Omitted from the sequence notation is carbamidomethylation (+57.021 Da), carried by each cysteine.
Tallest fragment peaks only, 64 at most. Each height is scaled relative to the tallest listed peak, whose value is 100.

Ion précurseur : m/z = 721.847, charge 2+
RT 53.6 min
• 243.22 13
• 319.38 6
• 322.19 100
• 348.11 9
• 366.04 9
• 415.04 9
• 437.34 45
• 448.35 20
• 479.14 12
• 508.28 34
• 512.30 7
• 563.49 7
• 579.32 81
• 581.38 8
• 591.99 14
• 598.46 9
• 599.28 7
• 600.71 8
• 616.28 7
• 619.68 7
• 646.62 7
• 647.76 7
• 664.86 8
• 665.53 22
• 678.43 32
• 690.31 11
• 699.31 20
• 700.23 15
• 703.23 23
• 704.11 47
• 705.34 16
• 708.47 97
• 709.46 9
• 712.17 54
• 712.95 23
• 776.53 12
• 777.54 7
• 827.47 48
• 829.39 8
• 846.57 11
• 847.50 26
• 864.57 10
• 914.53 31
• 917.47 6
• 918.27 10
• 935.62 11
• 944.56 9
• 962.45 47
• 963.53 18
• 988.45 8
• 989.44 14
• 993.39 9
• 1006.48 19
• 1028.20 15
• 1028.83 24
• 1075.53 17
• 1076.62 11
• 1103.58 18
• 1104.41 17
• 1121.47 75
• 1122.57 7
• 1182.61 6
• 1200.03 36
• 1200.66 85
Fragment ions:
827.47  y7
914.53  y8
1200.66  y11
600.71  y11++
665.53  y12++
243.22  b2
616.28  b6
563.49  y10-H2O++
1182.61  y11-H2O
512.30  b5-NH3
598.46  b6-H2O
Suggested sequence: IEGDNSLEAADFR[Label:13C(6)] - 50%
Observed mass: 1441.679 Da

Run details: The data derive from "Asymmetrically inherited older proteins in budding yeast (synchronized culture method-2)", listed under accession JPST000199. This one is from Saccharomyces cerevisiae. Conditions of this sample: run type: fraction series; material: daughter cells; time: one synchronized cell cycle from virgin G1 cells; fraction: 1. The peptides come from proteins digested with trypsin. Spectra from LTQ Orbitrap. Fragment m/z values are accurate only to about 0.5.